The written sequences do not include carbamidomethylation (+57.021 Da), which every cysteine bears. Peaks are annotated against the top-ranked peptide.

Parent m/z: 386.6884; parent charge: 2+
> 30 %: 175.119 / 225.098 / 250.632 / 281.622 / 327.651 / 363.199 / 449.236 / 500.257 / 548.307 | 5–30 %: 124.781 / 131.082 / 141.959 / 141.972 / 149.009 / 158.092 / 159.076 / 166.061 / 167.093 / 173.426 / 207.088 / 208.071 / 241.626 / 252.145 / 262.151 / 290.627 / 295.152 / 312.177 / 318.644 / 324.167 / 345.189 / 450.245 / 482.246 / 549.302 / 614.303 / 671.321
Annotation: 175.119 y1 +R; 262.151 y2 +S; 363.199 y3 +T; 500.257 y4 +H; 250.632 y4++; 614.303 y5 +N; 671.321 y6 +G; 159.076 b2 +TG; 158.092 y1-NH3; 345.189 y3-H2O; 482.246 y4-H2O; 241.626 y4-H2O++; 327.651 y6-NH3++; 290.627 b6-H2O++; 131.082 a2
Potential peptides: {"TGNHTSR": "99%"}
PTMs: none; Backbone bonds with an ion: 6 of 6; From protein: La-related protein 1 (LARP1, Q6PKG0); Protein positions: 662-668; Measured neutral mass: 771.362 Da

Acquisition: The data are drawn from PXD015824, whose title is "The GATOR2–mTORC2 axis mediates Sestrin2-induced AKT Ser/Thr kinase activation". This one is from Homo sapiens. The sample: strain: HepG2; material: cell lysate; extract: anti-Flag pull-down; time: 24 h after adenovirus. Proteolysis was carried out with trypsin. MS2 spectra: HCD, acquired on Orbitrap Fusion.